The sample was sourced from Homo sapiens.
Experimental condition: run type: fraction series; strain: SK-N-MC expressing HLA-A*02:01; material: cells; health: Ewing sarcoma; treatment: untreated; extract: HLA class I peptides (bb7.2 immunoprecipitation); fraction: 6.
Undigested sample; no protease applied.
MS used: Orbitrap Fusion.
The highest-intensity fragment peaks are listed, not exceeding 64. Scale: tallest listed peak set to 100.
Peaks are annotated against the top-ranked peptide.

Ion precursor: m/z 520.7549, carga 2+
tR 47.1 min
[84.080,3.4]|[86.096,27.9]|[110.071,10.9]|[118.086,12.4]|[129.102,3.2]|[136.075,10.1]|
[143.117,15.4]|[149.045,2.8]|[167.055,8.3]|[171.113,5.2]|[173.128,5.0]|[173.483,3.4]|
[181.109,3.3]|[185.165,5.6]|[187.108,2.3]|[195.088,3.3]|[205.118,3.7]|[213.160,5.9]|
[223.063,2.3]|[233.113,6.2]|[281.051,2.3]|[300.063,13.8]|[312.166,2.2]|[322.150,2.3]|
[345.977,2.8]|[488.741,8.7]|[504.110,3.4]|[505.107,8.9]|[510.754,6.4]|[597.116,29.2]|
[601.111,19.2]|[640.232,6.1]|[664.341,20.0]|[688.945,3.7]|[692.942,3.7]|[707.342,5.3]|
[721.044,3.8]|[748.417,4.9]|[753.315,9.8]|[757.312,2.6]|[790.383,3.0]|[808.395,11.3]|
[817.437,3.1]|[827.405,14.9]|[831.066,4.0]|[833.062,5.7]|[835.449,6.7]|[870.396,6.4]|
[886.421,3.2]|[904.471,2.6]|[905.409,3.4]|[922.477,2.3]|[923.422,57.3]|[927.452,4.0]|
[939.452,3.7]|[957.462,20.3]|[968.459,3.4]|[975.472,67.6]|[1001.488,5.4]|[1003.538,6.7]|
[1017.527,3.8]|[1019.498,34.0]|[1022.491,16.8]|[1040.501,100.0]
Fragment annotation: {"prec": 1040.501, "b9": 923.422, "L/I immonium": 86.096, "a2": 143.117, "y1": 118.086, "b8": 808.395, "H immonium": 110.071, "y8": 870.396, "y2": 233.113, "b7": 707.342, "b2": 171.113, "b9-18": 905.409, "b8-18": 790.383, "y7": 757.312}
Assignment: GLLGHDNTDV (99%)
PTMs: none
Elemental formula: C43H69N13O17
Calculated mass: 1039.4934 Da
Matched intensity: 39%
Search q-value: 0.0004
Species: Homo sapiens
Precursor neutral mass: 1039.495 Da